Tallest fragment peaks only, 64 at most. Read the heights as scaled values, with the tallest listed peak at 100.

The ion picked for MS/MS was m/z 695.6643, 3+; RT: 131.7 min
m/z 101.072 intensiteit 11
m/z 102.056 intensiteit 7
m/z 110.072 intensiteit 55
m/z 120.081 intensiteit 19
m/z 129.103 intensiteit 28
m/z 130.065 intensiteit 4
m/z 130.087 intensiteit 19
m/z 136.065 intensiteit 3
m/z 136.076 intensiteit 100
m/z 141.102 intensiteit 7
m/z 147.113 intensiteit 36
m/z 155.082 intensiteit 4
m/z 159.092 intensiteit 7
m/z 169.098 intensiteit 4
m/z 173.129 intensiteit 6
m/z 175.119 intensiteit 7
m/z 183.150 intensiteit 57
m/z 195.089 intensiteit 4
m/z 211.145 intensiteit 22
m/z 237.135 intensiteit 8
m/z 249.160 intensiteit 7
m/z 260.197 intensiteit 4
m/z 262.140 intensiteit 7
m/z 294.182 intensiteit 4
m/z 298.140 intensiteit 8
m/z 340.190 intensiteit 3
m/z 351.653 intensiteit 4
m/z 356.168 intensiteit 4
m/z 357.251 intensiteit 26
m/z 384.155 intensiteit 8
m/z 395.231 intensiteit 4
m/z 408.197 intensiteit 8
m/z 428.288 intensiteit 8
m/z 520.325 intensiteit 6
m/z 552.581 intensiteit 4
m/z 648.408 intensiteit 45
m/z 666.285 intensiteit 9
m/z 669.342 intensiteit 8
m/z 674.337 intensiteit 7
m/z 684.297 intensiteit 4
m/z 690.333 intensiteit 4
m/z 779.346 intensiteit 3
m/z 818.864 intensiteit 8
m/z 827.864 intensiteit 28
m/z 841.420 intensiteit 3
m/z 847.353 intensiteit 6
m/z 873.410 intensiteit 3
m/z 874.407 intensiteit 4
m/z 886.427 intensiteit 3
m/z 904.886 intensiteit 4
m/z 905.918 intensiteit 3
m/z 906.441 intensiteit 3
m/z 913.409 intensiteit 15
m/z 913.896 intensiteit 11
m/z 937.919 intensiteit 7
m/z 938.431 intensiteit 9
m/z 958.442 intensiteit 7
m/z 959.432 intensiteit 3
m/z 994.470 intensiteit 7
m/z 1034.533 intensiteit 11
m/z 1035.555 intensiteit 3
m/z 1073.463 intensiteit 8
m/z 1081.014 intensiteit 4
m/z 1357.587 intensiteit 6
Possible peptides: {"PLEGNTC[+57.0215]LSQM[+15.9949]HSWAPLK": "90%"}
Molecular formula: C90H141N25O28S2
Calculated mass: 2083.9819 Da
Share of listed intensity explained: 44%
Bonds covered: 7 of 17
Source protein: Sorting nexin-29 (SNX29, Q8TEQ0)
Organism: Homo sapiens
Residues the ladder does not order: G4-W14
Peak labels:
m/z 101.072: immonium Q
m/z 102.056: immonium E
m/z 110.072: immonium H
m/z 129.103: y1-H2O
m/z 130.087: y1-NH3
m/z 147.113: y1
m/z 159.092: immonium W
m/z 183.150: a2
m/z 211.145: b2
m/z 260.197: y2
m/z 340.190: b3
m/z 357.251: y3
m/z 428.288: y4
m/z 674.337: p-CH4SO+++
m/z 684.297: b12-NH3++
m/z 873.410: y15++
m/z 904.886: b16-NH3++
m/z 913.409: b16++
m/z 937.919: y16++
m/z 994.470: y17++

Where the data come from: Origin (species): Homo sapiens. For these spectra the fragmentation method was HCD.